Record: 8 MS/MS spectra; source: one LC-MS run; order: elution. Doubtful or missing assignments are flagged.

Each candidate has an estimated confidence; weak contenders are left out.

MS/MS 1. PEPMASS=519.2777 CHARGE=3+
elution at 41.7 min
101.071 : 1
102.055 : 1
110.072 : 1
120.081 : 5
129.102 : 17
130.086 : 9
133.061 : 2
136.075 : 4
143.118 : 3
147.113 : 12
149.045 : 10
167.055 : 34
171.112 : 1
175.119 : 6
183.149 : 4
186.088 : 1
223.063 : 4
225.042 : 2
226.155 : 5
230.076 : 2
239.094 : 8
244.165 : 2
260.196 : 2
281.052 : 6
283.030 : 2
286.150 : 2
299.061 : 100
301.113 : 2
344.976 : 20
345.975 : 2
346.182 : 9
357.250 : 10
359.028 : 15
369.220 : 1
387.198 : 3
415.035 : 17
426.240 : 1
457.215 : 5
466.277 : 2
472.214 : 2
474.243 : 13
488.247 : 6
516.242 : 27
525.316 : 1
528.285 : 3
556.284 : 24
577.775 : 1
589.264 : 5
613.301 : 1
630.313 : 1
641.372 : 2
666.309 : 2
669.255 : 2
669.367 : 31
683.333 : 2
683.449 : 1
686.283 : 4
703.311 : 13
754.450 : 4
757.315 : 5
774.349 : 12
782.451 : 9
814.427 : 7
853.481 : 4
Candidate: RETEPKDDNLPIK as its M+1 isotope (very likely)
Mods: none | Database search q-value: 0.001
Matched peaks: 147.113 = y1 | 260.196 = y2 | 357.250 = y3 | 814.427 = y7 | 286.150 = b2 | 387.198 = b3 | 516.242 = b4 | 129.102 = y1-H2O | 130.086 = y1-NH3 | 488.247 = a4 | 102.055 = E immonium

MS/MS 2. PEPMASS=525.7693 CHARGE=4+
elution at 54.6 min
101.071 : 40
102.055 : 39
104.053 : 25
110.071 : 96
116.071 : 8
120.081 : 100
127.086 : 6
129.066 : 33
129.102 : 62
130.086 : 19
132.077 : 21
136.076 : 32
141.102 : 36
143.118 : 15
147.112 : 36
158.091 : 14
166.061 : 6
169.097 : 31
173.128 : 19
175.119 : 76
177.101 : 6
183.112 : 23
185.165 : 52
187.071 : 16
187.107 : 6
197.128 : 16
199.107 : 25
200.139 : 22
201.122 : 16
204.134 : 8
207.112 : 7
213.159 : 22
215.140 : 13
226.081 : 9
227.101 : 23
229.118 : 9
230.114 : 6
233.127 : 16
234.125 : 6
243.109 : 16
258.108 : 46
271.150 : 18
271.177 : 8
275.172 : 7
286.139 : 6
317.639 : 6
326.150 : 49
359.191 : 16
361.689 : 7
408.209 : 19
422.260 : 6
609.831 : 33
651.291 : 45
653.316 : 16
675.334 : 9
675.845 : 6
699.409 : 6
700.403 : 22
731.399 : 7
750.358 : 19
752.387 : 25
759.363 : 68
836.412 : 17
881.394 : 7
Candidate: NRHQDVMPYDSNRVVLR as its M+1 isotope (very likely)
Mods: none | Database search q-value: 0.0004
Matched peaks: 175.119 = y1 | 422.260 = y7^2 | 609.831 = y10^2 | 271.150 = b2 | 408.209 = b3 | 651.291 = b5 | 326.150 = b5^2 | 750.358 = b6 | 881.394 = b7 | 158.091 = y1-NH3 | 271.177 = y2-NH3 | 317.639 = b5-NH3^2 | 101.071 = Q immonium | 104.053 = M immonium | 110.071 = H immonium | 136.076 = Y immonium

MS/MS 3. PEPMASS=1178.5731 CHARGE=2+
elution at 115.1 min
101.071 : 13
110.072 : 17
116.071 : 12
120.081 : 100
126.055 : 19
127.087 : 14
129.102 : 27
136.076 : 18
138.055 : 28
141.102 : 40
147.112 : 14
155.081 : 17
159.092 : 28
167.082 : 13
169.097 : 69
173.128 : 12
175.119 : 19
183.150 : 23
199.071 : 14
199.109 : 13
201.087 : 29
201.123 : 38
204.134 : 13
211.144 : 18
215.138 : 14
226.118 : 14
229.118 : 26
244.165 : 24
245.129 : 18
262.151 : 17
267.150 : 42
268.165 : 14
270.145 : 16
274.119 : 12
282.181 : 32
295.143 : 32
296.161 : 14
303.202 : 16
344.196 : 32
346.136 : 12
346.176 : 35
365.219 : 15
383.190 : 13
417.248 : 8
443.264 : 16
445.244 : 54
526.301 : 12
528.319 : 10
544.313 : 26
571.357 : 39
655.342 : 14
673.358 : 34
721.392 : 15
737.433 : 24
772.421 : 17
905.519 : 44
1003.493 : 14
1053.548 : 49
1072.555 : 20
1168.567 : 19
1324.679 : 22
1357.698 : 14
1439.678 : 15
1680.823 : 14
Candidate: EALSSWLQDGVDGFQFRDVGK as its M+2 isotope (near certain)
Mods: none | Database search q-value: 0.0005
Matched peaks: 147.112 = y1 | 204.134 = y2 | 303.202 = y3 | 721.392 = y6 | 1053.548 = y9 | 1168.567 = y10 | 1324.679 = y12 | 1439.678 = y13 | 1680.823 = y15 | 201.087 = b2 | 129.102 = y1-H2O | 296.161 = b3-H2O | 383.190 = b4-H2O | 101.071 = Q immonium | 120.081 = F immonium | 159.092 = W immonium

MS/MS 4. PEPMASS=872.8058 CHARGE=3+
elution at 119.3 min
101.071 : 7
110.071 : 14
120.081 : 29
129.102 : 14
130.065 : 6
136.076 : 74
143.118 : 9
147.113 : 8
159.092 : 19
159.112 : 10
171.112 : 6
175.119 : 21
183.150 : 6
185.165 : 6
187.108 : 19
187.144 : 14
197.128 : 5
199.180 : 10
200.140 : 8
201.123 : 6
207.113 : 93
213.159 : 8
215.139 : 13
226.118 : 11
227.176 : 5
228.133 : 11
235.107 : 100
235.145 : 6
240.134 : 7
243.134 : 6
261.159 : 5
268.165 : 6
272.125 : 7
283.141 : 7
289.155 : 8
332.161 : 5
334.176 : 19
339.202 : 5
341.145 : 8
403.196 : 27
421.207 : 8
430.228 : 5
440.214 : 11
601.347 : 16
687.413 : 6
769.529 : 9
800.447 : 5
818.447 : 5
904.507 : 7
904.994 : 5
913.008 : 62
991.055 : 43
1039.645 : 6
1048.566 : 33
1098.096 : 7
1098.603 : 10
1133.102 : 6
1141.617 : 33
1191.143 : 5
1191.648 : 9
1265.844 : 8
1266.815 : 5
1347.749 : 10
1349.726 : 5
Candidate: AYVSVDGVPQGILDRNLMTALNIR as its M+1 isotope (very likely)
Mods: none | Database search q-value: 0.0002
Matched peaks: 175.119 = y1 | 687.413 = y6 | 818.447 = y7 | 601.347 = y10^2 | 800.447 = y14^2 | 913.008 = y16^2 | 991.055 = y18^2 | 1048.566 = y19^2 | 1098.096 = y20^2 | 1141.617 = y21^2 | 1191.143 = y22^2 | 235.107 = b2 | 334.176 = b3 | 421.207 = b4 | 1133.102 = y21-NH3^2 | 403.196 = b4-H2O | 207.113 = a2 | 143.118 = int GI-CO | 159.112 = int VS-CO | 171.112 = int GI | 187.108 = int VS | 197.128 = int VP | 199.180 = int IL-CO | 200.140 = int NL-CO | 226.118 = int PQ | 227.176 = int IL | 228.133 = int NL | 272.125 = int VDG | 283.141 = int PQG | 101.071 = Q immonium | 136.076 = Y immonium | 1098.603 = y20^2 M+1 | 1191.648 = y22^2 M+1

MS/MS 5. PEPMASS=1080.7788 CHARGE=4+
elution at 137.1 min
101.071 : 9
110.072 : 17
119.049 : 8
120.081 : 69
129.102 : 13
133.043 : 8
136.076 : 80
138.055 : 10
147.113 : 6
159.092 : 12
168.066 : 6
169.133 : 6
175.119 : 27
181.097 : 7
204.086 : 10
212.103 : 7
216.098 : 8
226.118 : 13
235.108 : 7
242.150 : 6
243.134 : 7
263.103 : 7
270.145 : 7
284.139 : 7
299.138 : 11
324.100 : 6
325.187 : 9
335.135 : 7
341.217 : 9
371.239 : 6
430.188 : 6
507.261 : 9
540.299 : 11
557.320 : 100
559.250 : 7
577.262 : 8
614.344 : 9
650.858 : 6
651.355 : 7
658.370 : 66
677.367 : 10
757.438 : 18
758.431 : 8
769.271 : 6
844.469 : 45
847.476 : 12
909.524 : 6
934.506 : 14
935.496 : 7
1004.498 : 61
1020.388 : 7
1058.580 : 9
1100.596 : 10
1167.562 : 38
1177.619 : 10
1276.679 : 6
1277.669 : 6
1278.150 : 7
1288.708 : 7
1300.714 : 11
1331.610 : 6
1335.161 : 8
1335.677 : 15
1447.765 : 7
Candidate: STVSLERVSVLEFLLQVHGSEDQDFGNYYC[Carbamidomethyl]SVTPWVR as its M+3 isotope (toss-up); alternatively STVSLERVSVLEFLLQ[Deamidated]VHGSEDQDFGNYYC[Carbamidomethyl]SVTPWVR as its M+2 isotope (long shot); alternatively STVSLERVSVLEFLLQVHGSEDQ[Deamidated]DFGNYYC[Carbamidomethyl]SVTPWVR as its M+2 isotope (long shot); alternatively STVSLERVSVLEFLLQVHGSEDQDFGN[Deamidated]YYC[Carbamidomethyl]SVTPWVR as its M+2 isotope (long shot)
Deamidation and a 13C precursor both add about 1 Da.
Matched peaks (first sequence): 175.119 = y1 | 557.320 = y4 | 658.370 = y5 | 757.438 = y6 | 844.469 = y7 | 1004.498 = y8 | 1167.562 = y9 | 1058.580 = b10 | 1300.714 = b12 | 650.858 = b12^2 | 1447.765 = b13 | 1277.669 = b23^2 | 1335.161 = b24^2 | 540.299 = y4-NH3 | 270.145 = b3-H2O | 235.108 = int DF-CO | 242.150 = int LQ | 243.134 = int LE | 263.103 = int DF | 284.139 = int PW | 324.100 = int YC[Carbamidomethyl] | 335.135 = int GNY | 341.217 = int LQV | 101.071 = Q immonium | 110.072 = H immonium | 120.081 = F immonium | 133.043 = C(cam) immonium | 136.076 = Y immonium | 159.092 = W immonium | 651.355 = b12^2 M+1

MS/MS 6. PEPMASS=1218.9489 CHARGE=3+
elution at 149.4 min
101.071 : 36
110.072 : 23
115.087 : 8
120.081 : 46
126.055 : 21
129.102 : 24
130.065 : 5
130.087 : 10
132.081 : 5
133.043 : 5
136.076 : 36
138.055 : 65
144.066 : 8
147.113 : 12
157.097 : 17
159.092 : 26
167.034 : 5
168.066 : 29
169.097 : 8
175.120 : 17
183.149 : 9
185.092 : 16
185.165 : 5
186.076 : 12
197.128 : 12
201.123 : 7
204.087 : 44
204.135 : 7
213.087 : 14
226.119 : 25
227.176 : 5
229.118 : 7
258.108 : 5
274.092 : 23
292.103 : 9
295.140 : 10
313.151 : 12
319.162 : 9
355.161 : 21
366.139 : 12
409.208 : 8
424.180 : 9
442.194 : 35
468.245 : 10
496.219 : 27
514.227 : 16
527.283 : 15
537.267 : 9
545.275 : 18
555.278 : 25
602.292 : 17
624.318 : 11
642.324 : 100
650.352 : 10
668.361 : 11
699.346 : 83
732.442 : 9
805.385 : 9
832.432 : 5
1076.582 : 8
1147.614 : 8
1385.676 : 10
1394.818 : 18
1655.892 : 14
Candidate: LSFFFDFKGPSIALDTAC[Carbamidomethyl]SSSLLALQNAYQAIR as its M+3 isotope (toss-up)
Matched peaks: 175.120 = y1 | 650.352 = y5 | 1076.582 = y9 | 1147.614 = y10 | 201.123 = b2 | 642.324 = b5 | 545.275 = b9^2 | 624.318 = b5-H2O | 101.071 = Q immonium | 120.081 = F immonium | 133.043 = C(cam) immonium | 136.076 = Y immonium

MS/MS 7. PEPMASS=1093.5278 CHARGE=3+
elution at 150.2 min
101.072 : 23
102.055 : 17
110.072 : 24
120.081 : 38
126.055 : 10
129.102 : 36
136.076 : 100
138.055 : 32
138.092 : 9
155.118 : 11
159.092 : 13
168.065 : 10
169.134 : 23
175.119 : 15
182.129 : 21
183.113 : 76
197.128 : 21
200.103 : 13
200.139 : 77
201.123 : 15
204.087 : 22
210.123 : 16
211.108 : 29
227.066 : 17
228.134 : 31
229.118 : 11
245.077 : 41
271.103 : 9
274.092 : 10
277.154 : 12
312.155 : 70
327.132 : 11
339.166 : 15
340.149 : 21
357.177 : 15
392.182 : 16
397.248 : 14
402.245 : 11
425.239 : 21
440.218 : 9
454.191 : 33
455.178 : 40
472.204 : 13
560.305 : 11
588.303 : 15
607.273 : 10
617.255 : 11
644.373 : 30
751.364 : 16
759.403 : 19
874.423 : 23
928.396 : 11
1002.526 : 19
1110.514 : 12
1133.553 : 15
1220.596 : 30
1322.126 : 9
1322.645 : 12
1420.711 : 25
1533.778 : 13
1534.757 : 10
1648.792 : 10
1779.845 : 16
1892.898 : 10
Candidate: QVEDYPVDLYYLMDLSLSMKDDLENIR as its M+1 isotope (near certain)
Mods: none | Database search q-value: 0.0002
Matched peaks: 175.119 = y1 | 402.245 = y3 | 644.373 = y5 | 759.403 = y6 | 874.423 = y7 | 1002.526 = y8 | 1133.553 = y9 | 1220.596 = y10 | 1420.711 = y12 | 1533.778 = y13 | 1648.792 = y14 | 1779.845 = y15 | 228.134 = b2 | 357.177 = b3 | 472.204 = b4 | 210.123 = b2-H2O | 211.108 = b2-NH3 | 339.166 = b3-H2O | 340.149 = b3-NH3 | 454.191 = b4-H2O | 455.178 = b4-NH3 | 617.255 = b5-H2O | 928.396 = b8-H2O | 101.072 = a1 | 200.139 = a2 | 169.134 = int PV-CO | 183.113 = int LS-H2O | 197.128 = int PV | 201.123 = int LS | 227.066 = int ED-H2O | 229.118 = int VE | 245.077 = int ED | 277.154 = int LY | 312.155 = int PVD | 327.132 = int YY | 392.182 = int DLY | 425.239 = int PVDL | 440.218 = int LYY | 588.303 = int PVDLY | 751.364 = int PVDLYY | 102.055 = E immonium | 136.076 = Y immonium

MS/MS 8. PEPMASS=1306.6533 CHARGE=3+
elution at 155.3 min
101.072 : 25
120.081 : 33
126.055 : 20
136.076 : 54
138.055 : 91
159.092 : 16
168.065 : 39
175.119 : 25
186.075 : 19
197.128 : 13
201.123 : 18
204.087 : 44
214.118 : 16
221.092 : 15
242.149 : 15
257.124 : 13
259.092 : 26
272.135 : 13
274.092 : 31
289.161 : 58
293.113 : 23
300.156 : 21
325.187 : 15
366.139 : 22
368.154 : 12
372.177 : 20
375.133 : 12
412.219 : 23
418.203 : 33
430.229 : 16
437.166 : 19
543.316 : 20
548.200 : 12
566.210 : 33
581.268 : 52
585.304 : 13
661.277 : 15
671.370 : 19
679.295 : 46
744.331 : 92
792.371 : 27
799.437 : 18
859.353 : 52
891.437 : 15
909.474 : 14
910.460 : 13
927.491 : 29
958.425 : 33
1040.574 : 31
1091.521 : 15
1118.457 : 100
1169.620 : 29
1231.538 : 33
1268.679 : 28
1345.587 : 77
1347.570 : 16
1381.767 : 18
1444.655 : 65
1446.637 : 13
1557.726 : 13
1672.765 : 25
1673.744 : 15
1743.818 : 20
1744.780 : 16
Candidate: ITQSLQQQLEVISGYEELLADIVNLC[Carbamidomethyl]VDYYENR as its M+2 isotope (near certain)
Mods: carbamidomethylation on C26 | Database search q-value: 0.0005
Matched peaks: 175.119 = y1 | 289.161 = y2 | 418.203 = y3 | 581.268 = y4 | 744.331 = y5 | 859.353 = y6 | 958.425 = y7 | 1118.457 = y8 | 1231.538 = y9 | 1345.587 = y10 | 1444.655 = y11 | 1557.726 = y12 | 1672.765 = y13 | 1743.818 = y14 | 430.229 = b4 | 543.316 = b5 | 671.370 = b6 | 799.437 = b7 | 927.491 = b8 | 1040.574 = b9 | 1169.620 = b10 | 1268.679 = b11 | 1381.767 = b12 | 272.135 = y2-NH3 | 197.128 = b2-H2O | 325.187 = b3-H2O | 412.219 = b4-H2O | 909.474 = b8-H2O | 910.460 = b8-NH3 | 201.123 = int SL | 214.118 = int VN | 221.092 = int GY | 242.149 = int LQ | 257.124 = int QQ | 259.092 = int EE | 293.113 = int YE | 300.156 = int LAD | 372.177 = int EEL | 375.133 = int C[Carbamidomethyl]VD | 437.166 = int SGYE | 101.072 = Q immonium | 136.076 = Y immonium

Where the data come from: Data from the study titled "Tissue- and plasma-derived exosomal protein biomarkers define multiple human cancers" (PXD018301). Species listed for the study: Homo sapiens and Mus musculus. The study profiles the proteome of exosomes and exomeres from cancer cell lines, tissue explants, plasma and other bodily fluids to find pan-exosome markers and cancer-specific exosomal protein biomarkers. Recorded for this sample: strain: Pan02 (pancreatic cancer cell line); material: exosomes from cell culture supernatant; extract: sequential ultracentrifugation, tryptic digest. The proteins underwent trypsin digestion. The peptide ions were fragmented by HCD.